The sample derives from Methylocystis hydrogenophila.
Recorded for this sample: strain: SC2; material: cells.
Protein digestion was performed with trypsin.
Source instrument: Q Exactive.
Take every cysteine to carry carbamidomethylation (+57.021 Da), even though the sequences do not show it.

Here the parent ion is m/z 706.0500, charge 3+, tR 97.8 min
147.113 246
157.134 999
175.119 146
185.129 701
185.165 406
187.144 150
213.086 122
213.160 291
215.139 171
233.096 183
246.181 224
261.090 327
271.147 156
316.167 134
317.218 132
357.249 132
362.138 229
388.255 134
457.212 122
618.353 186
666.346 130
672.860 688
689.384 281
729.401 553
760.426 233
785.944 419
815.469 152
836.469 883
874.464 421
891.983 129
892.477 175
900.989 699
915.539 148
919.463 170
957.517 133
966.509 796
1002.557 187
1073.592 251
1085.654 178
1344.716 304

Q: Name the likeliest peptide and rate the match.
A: ALMETLLGDVAKNAATEAAVK - 99%

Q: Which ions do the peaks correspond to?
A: 157.134 a2; 836.469 y17²⁺; 966.509 y19²⁺; 185.129 b2; 900.989 y18²⁺; 672.860 y14²⁺; 729.401 y15²⁺; 874.464 y9; 785.944 y16²⁺; 261.090 int(ME); 1344.716 y14; 689.384 y7; 1073.592 y11; 147.113 y1; 760.426 y8; 362.138 int(MET); 246.181 y2; 1002.557 y10; 233.096 int(ME-CO); 892.477 y18-NH3²⁺; 215.139 int(TL); 187.144 int(TL-CO); 388.255 y4; 316.167 b3; 317.218 y3; 891.983 y18-H2O²⁺

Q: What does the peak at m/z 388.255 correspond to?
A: m/z 388.255 is assigned as y4, that is, the last 4 residues (AAVK), charge 1+.

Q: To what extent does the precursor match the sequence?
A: We calculate m/z 706.0488, so the error is +1.7 ppm.